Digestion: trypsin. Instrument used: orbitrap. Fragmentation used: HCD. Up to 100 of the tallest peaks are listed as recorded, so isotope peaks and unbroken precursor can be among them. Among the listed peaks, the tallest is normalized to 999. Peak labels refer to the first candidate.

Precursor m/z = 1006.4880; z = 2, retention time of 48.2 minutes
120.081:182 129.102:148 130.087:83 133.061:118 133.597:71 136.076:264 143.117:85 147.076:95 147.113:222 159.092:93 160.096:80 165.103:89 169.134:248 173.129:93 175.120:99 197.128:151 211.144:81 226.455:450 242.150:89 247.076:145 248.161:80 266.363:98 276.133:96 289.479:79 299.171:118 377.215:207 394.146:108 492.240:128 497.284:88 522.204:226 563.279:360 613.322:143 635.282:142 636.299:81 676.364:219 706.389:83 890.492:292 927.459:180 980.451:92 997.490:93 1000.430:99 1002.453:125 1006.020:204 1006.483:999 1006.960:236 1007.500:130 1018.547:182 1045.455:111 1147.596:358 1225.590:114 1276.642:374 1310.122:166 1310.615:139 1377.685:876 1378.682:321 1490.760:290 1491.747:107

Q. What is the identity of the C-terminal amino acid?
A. Arginine, i.e. R.

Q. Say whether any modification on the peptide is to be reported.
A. None to report.

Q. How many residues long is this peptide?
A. 17 residues in total.

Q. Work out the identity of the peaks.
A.
m/z 120.081: Imm-F
m/z 175.120: y1
m/z 242.150: int(QL)
m/z 247.076: b2
m/z 276.133: int(FQ)
m/z 377.215: y3
m/z 394.146: b3
m/z 492.240: y4
m/z 522.204: b4
m/z 563.279: y5
m/z 635.282: b5
m/z 676.364: y6
m/z 890.492: y8
m/z 997.490: precursor-H2O^2+
m/z 1006.483: precursor^2+
m/z 1018.547: y9
m/z 1147.596: y10
m/z 1276.642: y11
m/z 1377.685: y12
m/z 1378.682: y12 iso1
m/z 1490.760: y13

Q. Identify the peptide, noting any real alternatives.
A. MDFQLTEEQTLLADTTR (prob. 99%)

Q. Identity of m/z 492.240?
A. mz=492.240; ion=y4; description=the last 4 residues (DTTR), charge 1+